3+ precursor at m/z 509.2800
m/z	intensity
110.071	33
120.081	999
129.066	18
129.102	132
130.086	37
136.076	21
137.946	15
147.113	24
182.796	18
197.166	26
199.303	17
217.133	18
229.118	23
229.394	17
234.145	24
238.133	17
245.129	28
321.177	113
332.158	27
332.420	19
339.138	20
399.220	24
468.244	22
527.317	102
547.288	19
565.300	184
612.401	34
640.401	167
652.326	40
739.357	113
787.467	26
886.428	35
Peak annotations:
mz,ion
120.081,immonium F
129.102,y1-H2O
130.086,y1-NH3
147.113,y1
217.133,PF-CO internal
229.118,LD internal
234.145,y2
245.129,PF internal
321.177,y3
332.158,SPF internal
399.220,LDLG internal
468.244,y4
527.317,b5
547.288,y5-H2O
565.300,y5
640.401,b6
652.326,y6
739.357,y7
787.467,b7
886.428,y8
Ranked matches:
#1 KLDLGIFSSPFSSK, 0.99
PTMs: none
Share of listed intensity explained: 89%
Cleavages seen: 9 of 13
Measured neutral mass: 1524.818 Da

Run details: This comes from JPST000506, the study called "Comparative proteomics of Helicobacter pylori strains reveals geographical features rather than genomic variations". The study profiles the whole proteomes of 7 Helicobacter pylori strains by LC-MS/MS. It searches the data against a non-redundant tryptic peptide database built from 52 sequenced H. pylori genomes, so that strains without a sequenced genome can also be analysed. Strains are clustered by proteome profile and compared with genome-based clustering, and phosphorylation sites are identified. The protein sample was treated with trypsin for digestion.